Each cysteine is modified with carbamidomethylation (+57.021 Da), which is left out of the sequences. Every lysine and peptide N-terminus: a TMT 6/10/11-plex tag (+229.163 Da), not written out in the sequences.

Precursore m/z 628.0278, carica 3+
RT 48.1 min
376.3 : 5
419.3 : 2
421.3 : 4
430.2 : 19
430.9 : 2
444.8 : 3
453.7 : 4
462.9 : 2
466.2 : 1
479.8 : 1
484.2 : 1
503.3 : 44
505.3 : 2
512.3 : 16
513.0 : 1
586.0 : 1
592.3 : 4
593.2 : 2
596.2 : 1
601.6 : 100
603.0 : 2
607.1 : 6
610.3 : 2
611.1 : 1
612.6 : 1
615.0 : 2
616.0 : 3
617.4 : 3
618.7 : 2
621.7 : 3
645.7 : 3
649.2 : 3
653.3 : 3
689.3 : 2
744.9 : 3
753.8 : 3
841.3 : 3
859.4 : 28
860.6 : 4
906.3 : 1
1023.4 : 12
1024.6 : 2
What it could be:
  APSPAPSSVPLGSEK: 99%
Mods: only the fixed ones; Chemical formula: C78[13C]8H142N18[15N]2O26; Calculated monoisotopic mass: 1881.0613 Da; Error: +0.1 ppm; Source protein: Ankyrin repeat domain-containing protein 17 (Ankrd17, Q99NH0); Measured neutral mass: 1881.062 Da; Order not fixed by the main ion series: A1-A5, P6-S7, S8-V9, P10-L11, S13-E14
Assigned peaks:
376.3,y1
592.3,y3
649.2,y4
859.4,y6
430.2,y6^2+
653.3,b5
419.3,b7^2+
1023.4,b9
512.3,b9^2+
617.4,b11^2+
645.7,b12^2+
753.8,b14^2+
841.3,y6-H2O
453.7,b8-H2O^2+
503.3,b9-H2O^2+
744.9,b14-H2O^2+
593.2,y3 isotope
860.6,y6 isotope
1024.6,b9 isotope

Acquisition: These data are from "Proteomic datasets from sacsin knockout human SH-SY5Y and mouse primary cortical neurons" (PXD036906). The sample under study is from Mus musculus. Protein cleavage by trypsin. Peptide fragmentation: CID. Expect fragment mass errors of up to 0.5 m/z.